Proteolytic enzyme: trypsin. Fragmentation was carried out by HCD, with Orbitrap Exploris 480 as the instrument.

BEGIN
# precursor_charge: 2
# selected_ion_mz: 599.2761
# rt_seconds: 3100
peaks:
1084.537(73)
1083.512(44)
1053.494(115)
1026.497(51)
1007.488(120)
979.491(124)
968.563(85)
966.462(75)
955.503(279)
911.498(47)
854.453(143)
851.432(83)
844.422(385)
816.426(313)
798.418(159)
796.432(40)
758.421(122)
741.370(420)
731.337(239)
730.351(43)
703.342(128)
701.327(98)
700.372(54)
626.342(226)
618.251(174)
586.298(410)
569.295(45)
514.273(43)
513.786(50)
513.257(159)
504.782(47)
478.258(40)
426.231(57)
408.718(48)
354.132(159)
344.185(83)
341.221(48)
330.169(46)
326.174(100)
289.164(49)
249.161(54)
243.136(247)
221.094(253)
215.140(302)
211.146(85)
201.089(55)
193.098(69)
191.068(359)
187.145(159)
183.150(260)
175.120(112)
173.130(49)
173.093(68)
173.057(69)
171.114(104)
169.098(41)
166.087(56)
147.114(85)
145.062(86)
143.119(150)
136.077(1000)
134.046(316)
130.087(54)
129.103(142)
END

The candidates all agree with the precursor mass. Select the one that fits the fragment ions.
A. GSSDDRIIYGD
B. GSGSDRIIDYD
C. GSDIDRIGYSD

GSSDDRIIYGD, labeled A.

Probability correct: 0.99
Fragment ions:
134.046,y1
136.077,Y immonium
145.062,b2
173.057,y2-H2O
191.068,y2
354.132,y3
618.251,b6
703.342,a7
731.337,b7
816.426,a8
844.422,b8
851.432,y7
966.462,y8
979.491,a9
1007.488,b9
1053.494,y9